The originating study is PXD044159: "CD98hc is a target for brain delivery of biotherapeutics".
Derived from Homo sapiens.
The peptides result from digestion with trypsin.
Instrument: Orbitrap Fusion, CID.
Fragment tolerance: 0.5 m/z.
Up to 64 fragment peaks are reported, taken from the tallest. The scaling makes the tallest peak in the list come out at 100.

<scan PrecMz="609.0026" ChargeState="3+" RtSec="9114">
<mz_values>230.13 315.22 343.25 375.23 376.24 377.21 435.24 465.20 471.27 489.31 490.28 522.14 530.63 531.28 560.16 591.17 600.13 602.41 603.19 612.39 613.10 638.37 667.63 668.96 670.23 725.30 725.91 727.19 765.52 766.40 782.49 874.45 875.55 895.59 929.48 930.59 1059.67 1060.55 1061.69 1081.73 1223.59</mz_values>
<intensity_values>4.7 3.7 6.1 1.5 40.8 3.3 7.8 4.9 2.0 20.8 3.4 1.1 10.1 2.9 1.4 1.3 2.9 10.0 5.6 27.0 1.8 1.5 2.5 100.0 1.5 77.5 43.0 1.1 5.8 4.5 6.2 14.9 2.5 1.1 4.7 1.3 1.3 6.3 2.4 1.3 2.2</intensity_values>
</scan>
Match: (+229.16)-SSSFQYMYLLK(+229.16) 0.99
Modifications: a TMT 6/10/11-plex tag on the N-terminus and a TMT 6/10/11-plex tag on K11
Error: -2.1 ppm
Measured neutral mass: 1823.986 Da
Specificity: one end was not made by the enzyme
Ion assignments: y1 at 376.24 | y1 13C at 377.21 | b6^2+ at 465.20 | y2-H2O at 471.27 | y2 at 489.31 | y2 13C at 490.28 | y6^2+ or b7^2+ at 530.63 | y3 at 602.41 | b8^2+ at 612.39 | b4 at 638.37 | b9^2+ at 668.96 | b10^2+ at 725.30 | y4 at 765.52 | b5 at 766.40 | b6 at 929.48 | b6 13C at 930.59 | y6 at 1059.67 | b7 at 1060.55 | b7 13C at 1061.69 | b8 at 1223.59